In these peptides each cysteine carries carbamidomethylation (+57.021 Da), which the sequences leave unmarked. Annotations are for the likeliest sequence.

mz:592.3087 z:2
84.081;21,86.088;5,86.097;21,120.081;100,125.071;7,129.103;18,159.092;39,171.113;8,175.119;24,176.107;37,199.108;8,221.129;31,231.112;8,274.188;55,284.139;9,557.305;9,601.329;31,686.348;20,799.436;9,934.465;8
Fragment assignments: 175.119 (y1 +R) | 274.188 (y2 +V) | 557.305 (y5 +APD) | 686.348 (y6 +E) | 799.436 (y7 +L) | 199.108 (b2 +TP) | 171.113 (a2) | 284.139 (internal PW) | 86.097 (imm L/I) | 159.092 (imm W)
Putative peptide: TPWLEAPDVR (0.99)
Modifications: none
Calculated mass: 1182.6033 Da
Mass error: -0.4 ppm
Intensity explained: 43%
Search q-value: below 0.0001
Observed mass: 1182.603 Da
Residues the ladder does not order: T1-P2, A6-D8

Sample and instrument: The analysed material came from Microbacterium sp. LEw-1055. The sample: strain: Viu22. Cleavage enzyme: trypsin. Mass spectrometer: Q Exactive HF.